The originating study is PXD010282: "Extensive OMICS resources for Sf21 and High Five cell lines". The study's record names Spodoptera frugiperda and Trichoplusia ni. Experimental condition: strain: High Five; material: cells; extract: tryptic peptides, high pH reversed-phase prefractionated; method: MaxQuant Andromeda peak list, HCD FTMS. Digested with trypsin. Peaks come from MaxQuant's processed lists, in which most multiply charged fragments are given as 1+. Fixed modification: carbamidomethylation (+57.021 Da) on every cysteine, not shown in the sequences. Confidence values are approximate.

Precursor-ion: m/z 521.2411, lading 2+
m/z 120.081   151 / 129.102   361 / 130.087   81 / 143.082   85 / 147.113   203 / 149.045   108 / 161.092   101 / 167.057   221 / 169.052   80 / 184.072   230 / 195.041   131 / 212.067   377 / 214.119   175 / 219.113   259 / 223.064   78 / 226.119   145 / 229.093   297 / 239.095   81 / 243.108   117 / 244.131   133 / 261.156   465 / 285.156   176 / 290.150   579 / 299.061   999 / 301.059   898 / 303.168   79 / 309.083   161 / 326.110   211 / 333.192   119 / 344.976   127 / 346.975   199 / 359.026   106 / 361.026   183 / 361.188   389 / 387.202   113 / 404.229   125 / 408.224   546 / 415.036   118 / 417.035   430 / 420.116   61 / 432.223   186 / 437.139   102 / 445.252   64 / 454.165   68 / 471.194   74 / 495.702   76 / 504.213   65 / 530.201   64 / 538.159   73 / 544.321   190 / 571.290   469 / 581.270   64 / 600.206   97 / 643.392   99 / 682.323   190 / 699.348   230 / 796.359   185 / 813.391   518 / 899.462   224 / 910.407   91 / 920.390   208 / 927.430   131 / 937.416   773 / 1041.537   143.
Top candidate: NNNQYFNK
Probability: 0.99
Alternative assignments: -
Elemental formula: C45H64N14O15
Calculated monoisotopic mass: 1040.4676 Da
Precursor mass error: +0.1 ppm
Share of listed intensity explained: 34%
Cleavages seen: 7 of 7
Order not shown by the fragments: none
Annotation:
m/z 120.081   151 (Imm-F) / 129.102   361 (y1-H2O) / 130.087   81 (y1-NH3) / 143.082   85 (unassigned) / 147.113   203 (y1) / 149.045   108 (unassigned) / 161.092   101 (unassigned) / 167.057   221 (unassigned) / 169.052   80 (unassigned) / 184.072   230 (unassigned) / 195.041   131 (unassigned) / 212.067   377 (b2-NH3) / 214.119   175 (unassigned) / 219.113   259 (unassigned) / 223.064   78 (unassigned) / 226.119   145 (unassigned) / 229.093   297 (b2) / 239.095   81 (unassigned) / 243.108   117 (unassigned) / 244.131   133 (y2-NH3) / 261.156   465 (y2) / 285.156   176 (unassigned) / 290.150   579 (unassigned) / 299.061   999 (unassigned) / 301.059   898 (unassigned) / 303.168   79 (unassigned) / 309.083   161 (unassigned) / 326.110   211 (b3-NH3) / 333.192   119 (unassigned) / 344.976   127 (unassigned) / 346.975   199 (unassigned) / 359.026   106 (unassigned) / 361.026   183 (unassigned) / 361.188   389 (unassigned) / 387.202   113 (unassigned) / 404.229   125 (unassigned) / 408.224   546 (y3) / 415.036   118 (unassigned) / 417.035   430 (unassigned) / 420.116   61 (unassigned) / 432.223   186 (unassigned) / 437.139   102 (unassigned) / 445.252   64 (unassigned) / 454.165   68 (b4-NH3) / 471.194   74 (b4) / 495.702   76 (unassigned) / 504.213   65 (unassigned) / 530.201   64 (unassigned) / 538.159   73 (unassigned) / 544.321   190 (unassigned) / 571.290   469 (y4) / 581.270   64 (unassigned) / 600.206   97 (unassigned) / 643.392   99 (unassigned) / 682.323   190 (y5-NH3) / 699.348   230 (y5) / 796.359   185 (y6-NH3) / 813.391   518 (y6) / 899.462   224 (unassigned) / 910.407   91 (y7-NH3) / 920.390   208 (unassigned) / 927.430   131 (y7) / 937.416   773 (unassigned) / 1041.537   143 (unassigned).